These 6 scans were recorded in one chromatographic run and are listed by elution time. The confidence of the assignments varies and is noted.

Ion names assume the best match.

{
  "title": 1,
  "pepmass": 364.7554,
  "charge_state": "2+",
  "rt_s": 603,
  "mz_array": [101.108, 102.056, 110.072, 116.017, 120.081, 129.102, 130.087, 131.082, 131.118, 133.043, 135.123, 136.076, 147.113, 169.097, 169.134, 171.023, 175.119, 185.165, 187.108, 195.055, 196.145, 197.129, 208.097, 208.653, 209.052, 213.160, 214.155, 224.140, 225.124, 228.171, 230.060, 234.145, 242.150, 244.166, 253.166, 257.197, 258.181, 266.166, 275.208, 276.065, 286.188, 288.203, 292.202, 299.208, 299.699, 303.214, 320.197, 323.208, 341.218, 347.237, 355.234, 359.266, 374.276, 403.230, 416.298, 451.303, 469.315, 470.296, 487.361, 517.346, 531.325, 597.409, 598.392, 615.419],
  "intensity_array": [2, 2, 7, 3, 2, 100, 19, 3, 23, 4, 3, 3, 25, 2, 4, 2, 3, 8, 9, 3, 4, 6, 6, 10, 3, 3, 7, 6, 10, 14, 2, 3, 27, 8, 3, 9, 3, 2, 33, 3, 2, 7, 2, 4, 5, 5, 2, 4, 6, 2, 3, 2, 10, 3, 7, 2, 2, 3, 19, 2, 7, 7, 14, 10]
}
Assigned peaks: none
Leading candidate: no reliable match
Measured neutral mass: 727.496 Da

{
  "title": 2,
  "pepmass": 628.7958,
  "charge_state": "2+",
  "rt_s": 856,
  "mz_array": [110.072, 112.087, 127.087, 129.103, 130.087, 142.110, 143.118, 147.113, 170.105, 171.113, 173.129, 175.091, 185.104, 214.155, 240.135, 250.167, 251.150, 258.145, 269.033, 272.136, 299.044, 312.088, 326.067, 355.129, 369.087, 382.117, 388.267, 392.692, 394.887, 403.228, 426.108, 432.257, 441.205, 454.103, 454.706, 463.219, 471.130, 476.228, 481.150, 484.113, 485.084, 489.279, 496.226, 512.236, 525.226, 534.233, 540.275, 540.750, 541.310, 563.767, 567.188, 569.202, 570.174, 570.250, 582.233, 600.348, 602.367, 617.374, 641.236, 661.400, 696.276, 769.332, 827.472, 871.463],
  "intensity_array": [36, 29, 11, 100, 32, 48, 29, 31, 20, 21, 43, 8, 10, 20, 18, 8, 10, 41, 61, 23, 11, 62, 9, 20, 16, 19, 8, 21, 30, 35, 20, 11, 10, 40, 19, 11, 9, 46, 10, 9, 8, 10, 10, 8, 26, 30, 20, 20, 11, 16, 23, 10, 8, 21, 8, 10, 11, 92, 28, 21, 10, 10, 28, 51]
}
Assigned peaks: none
Leading candidate: no peptide assigned
Measured neutral mass: 1255.577 Da

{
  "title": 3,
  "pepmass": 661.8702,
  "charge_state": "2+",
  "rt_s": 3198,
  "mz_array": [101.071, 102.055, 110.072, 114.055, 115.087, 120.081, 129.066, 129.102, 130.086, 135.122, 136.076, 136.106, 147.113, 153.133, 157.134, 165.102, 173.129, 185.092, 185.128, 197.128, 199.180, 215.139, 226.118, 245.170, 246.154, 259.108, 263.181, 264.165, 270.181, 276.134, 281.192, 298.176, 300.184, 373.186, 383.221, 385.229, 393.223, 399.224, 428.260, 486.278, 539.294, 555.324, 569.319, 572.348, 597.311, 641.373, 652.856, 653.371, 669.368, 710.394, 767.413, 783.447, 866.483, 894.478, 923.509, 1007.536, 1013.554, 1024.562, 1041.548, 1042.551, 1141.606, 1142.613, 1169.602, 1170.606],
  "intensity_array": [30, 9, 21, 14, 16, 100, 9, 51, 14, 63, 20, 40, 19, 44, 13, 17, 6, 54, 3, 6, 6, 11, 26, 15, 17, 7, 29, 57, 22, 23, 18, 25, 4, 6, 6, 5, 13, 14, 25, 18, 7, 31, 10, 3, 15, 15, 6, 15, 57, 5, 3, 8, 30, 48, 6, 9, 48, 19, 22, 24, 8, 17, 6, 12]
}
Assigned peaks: none
Leading candidate: unidentified
Measured neutral mass: 1321.726 Da

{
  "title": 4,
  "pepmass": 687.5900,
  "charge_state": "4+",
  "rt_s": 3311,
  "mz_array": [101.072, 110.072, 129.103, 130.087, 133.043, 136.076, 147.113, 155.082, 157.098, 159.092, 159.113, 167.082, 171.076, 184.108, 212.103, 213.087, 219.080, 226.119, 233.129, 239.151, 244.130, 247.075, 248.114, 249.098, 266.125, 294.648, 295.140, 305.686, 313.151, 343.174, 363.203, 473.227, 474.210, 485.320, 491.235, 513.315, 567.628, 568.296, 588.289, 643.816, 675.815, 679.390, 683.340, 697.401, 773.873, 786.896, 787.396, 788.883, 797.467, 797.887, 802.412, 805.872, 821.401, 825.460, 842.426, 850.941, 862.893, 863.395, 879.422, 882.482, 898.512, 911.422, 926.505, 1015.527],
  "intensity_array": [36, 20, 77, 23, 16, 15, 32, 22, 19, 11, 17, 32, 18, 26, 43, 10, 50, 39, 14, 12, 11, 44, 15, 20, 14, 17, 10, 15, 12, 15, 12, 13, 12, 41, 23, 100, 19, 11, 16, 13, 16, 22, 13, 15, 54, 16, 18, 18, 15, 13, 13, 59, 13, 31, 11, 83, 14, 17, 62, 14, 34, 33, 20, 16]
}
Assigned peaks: 675.82 y11++; 805.87 y13++; 862.89 y14++; 911.42 y15++; 513.32 b5; 305.69 b6++; 697.40 b7; 825.46 b8; 926.51 b9; 643.82 y11-CH4SO++; 773.87 y13-CH4SO++; 879.42 y15-CH4SO++; 239.15 b2-NH3; 679.39 b7-H2O; 485.32 a5; 797.47 a8; 898.51 a9; 295.14 int(PSQ-H2O); 313.15 int(PSQ); 101.07 Imm-Q; 136.08 Imm-Y; 863.40 y14++ M+1
Leading candidate: VRTGVPSQTPNPYANQRSM(+15.99)PRPDY
Conf.: highly likely
Mods: oxidation on M19
Monoisotopic mass: 2746.3245 Da
Error: +2.3 ppm
Measured neutral mass: 2746.331 Da

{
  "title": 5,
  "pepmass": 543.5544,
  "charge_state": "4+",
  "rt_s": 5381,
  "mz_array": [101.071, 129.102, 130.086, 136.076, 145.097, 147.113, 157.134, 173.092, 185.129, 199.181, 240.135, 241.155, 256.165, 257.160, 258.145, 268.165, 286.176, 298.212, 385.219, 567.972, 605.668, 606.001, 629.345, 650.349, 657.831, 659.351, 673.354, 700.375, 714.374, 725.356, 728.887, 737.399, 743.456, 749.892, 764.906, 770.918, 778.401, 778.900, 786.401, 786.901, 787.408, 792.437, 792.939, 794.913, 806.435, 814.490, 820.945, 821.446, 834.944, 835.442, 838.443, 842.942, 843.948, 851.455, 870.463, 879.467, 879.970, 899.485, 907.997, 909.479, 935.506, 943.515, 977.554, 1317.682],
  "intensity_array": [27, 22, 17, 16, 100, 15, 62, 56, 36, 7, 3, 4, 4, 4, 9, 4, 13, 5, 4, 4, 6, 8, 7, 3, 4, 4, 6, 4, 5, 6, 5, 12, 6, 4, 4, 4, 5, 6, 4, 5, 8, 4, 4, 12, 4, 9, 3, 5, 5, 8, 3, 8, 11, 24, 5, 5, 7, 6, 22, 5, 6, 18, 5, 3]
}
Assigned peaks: 147.11 y1; 743.46 y6; 814.49 y7; 977.55 y8; 1317.68 y11; 659.35 y11++; 737.40 y12++; 794.91 y13++; 851.46 y14++; 567.97 y14+++; 908.00 y15++; 605.67 y15+++; 943.52 y16++; 629.35 y16+++; 173.09 b2; 286.18 b3; 129.10 y1-H2O; 130.09 y1-NH3; 257.16 y2-H2O; 258.15 y2-NH3; 650.35 y11-H2O++; 728.89 y12-NH3++; 786.40 y13-NH3++; 842.94 y14-NH3++; 899.49 y15-NH3++; 268.17 b3-H2O; 145.10 a2; 157.13 int(AL-CO); 185.13 int(AL); 256.17 int(ALA); 298.21 int(LAL); 385.22 int(LDR); 101.07 Imm-Q; 136.08 Imm-Y; 606.00 y15+++ M+1; 786.90 y13-NH3++ M+1; 787.41 y13-NH3++ M+2
Leading candidate: TALALLDRPNEYAARQLQK
Conf.: almost certain
Mods: none
Monoisotopic mass: 2170.1859 Da
Error: +1.2 ppm
Measured neutral mass: 2170.188 Da

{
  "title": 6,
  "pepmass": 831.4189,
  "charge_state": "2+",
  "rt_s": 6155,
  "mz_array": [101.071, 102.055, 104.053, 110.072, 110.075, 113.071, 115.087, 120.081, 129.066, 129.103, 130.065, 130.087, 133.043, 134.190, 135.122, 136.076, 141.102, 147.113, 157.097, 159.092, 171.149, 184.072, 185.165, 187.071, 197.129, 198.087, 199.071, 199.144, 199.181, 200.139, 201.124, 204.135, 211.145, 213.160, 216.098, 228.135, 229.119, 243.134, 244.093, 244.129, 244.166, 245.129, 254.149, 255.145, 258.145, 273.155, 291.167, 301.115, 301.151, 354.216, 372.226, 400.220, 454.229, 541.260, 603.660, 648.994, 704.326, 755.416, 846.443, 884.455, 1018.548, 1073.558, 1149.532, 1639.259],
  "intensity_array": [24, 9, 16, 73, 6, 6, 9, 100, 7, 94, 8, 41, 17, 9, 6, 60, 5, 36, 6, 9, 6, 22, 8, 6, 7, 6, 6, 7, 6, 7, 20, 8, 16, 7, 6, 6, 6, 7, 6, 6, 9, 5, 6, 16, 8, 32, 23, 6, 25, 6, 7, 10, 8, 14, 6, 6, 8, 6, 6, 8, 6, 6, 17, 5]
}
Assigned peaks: none
Leading candidate: unidentified
Measured neutral mass: 1660.823 Da

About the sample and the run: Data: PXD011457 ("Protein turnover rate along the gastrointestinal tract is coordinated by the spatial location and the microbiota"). Taxonomy: Mus musculus. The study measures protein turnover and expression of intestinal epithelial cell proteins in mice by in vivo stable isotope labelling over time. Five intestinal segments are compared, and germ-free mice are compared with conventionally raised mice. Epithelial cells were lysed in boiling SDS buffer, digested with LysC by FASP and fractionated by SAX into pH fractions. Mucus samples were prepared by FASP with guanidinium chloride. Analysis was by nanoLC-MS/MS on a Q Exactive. How were the ions fragmented? By HCD.